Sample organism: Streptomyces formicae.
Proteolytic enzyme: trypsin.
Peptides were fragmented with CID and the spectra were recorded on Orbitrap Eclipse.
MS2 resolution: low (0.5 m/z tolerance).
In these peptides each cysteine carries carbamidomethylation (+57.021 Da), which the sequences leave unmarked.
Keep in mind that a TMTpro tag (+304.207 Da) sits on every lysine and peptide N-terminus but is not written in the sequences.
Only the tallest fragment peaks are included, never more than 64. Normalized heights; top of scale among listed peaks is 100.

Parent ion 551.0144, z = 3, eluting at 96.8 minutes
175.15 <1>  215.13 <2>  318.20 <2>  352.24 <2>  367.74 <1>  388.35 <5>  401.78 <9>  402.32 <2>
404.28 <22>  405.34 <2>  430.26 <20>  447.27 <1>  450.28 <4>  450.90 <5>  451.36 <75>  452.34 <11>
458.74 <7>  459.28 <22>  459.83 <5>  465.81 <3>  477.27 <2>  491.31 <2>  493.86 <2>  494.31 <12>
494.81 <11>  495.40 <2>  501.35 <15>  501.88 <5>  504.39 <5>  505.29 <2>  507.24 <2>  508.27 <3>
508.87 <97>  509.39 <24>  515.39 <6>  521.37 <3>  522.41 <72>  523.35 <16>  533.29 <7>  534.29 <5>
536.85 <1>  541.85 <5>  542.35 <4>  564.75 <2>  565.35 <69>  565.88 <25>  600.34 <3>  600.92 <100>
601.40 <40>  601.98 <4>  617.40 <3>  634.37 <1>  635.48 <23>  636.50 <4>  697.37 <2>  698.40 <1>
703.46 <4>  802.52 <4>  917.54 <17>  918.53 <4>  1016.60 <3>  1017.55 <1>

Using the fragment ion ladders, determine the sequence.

Precursor m/z 551.0144, charge 3+, neutral mass 1650.021 Da.

With water plus a proton (19.018) as the starting point, the y ladder from the C-terminus reads:
y1 451.36: +432.34 = K(+304.21)
y2 522.41: +71.05 = A
y3 635.48: +113.07 = L/I
MH+ minus the last y ion: 1015.55 = an unassigned stretch

b series, N-terminal residue first, counted from a proton (1.007):
b1 404.28: +403.27 = V with the terminal +304.21
b(n) 703.46: +299.18 = a mass that would fit L/I + W
b(n) 802.52: +99.06 = V
b(n) 917.54: +115.02 = D
b(n) 1016.60: +99.06 = V
Whole peptide (MH+, less water) minus the last b ion: 616.42 = an unassigned stretch

Putting the steps together: V[gap 299.18]VDVLAK. This is not a full sequence. Read L as L or I.

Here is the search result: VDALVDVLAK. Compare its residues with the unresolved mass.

299.18 = DAL (calculated 299.148)
Its calculated mass is 1650.021 Da, and the precursor gives 1650.021.

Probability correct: 99%
Fragment matches: 401.78 -> b5²⁺ | 404.28 -> b1 | 405.34 -> b1 13C | 450.28 -> b6-H2O²⁺ | 451.36 -> y1 | 452.34 -> y1 13C | 459.28 -> b6²⁺ | 465.81 -> y6-H2O²⁺ | 501.35 -> b2-H2O | 504.39 -> y2-H2O | 505.29 -> y2-H2O 13C | 508.87 -> b7²⁺ | 522.41 -> y2 | 523.35 -> y2 13C | 565.35 -> b8²⁺ | 600.92 -> b9²⁺ | 617.40 -> y3-H2O | 635.48 -> y3 | 636.50 -> y3 13C | 703.46 -> b4 | 802.52 -> b5 | 917.54 -> b6 | 918.53 -> b6 13C | 1016.60 -> b7 | 1017.55 -> b7 13C